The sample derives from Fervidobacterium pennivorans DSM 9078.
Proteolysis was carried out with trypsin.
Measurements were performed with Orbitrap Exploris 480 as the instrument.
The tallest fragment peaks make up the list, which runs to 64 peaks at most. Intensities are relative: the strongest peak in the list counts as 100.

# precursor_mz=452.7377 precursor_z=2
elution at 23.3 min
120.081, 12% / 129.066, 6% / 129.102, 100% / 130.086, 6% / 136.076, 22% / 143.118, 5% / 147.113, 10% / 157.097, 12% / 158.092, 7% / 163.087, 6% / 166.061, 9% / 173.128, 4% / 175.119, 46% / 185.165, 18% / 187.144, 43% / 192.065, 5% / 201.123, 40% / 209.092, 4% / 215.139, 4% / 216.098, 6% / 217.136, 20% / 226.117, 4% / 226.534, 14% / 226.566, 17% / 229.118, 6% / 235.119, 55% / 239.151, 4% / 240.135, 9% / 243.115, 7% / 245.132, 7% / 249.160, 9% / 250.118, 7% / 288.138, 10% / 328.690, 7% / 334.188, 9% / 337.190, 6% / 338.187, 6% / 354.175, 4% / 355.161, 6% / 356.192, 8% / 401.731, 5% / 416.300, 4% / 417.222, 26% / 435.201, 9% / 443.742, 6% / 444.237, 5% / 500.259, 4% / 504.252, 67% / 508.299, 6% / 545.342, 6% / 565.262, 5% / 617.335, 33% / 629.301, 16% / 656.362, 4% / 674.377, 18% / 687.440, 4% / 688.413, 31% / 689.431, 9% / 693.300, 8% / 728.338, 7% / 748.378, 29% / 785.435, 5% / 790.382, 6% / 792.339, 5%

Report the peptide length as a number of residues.
Residue count: 9.

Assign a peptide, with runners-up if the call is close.
GVMLSGGQR (0.98)

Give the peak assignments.
129.102 a2+, 157.097 b2+, 158.092 y1-NH3+, 175.119 y1+, 288.138 b3+, 417.222 y4+, 504.252 y5+, 617.335 y6+, 748.378 y7+

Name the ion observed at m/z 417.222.
The signal at m/z 417.222 is annotated y4+: the last 4 residues (GGQR), charge 1+.

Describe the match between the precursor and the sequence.
Expected m/z 452.7371; deviation +1.3 ppm.

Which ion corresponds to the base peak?
m/z 129.102 is identified as a2+, representing the first 2 residues (GV), charge 1+, minus CO.

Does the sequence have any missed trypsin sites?
There are none.